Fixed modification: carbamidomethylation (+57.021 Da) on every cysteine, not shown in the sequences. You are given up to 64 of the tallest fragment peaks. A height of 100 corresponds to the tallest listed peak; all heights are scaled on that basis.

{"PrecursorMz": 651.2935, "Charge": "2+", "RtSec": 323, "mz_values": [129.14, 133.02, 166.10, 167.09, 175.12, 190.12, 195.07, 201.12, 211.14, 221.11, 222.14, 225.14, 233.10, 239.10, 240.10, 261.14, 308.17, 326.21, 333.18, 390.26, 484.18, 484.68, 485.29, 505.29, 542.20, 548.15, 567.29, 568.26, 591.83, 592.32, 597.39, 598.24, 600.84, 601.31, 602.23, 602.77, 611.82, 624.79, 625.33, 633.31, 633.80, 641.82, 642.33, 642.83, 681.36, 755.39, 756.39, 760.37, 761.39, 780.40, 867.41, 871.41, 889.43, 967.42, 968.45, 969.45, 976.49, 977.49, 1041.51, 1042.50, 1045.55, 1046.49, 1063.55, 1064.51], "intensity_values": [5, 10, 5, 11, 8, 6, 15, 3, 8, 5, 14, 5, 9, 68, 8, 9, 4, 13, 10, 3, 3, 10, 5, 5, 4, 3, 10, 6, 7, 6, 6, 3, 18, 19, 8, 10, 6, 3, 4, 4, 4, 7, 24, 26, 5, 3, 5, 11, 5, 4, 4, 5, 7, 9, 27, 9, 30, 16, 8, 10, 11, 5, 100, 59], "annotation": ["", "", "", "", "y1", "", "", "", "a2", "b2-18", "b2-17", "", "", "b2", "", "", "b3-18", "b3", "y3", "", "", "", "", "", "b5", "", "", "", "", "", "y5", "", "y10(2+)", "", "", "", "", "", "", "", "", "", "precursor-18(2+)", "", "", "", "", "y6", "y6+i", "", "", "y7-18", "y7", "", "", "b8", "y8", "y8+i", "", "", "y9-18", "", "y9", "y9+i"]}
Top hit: THSSEYTYGTR (secure, 99%)
Mods: none | Elemental formula: C55H80N16O21 | Error: +3.1 ppm | Share of listed intensity explained: 58% | Backbone bonds with an ion: 8 of 10 | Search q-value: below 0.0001 | Precursor neutral mass: 1300.572 Da | Stretches of unproven order: T7-Y8, G9-T10

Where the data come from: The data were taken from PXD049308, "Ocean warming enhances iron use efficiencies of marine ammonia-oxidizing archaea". Sample origin: Nitrosopumilus maritimus SCM1. Recorded for this sample: strain: SCM1; material: whole cells; medium: trace metal clean medium with 1 mM ammonia. Digestion enzyme: trypsin. Spectra from Orbitrap Fusion. Fragment m/z values are accurate only to about 0.5.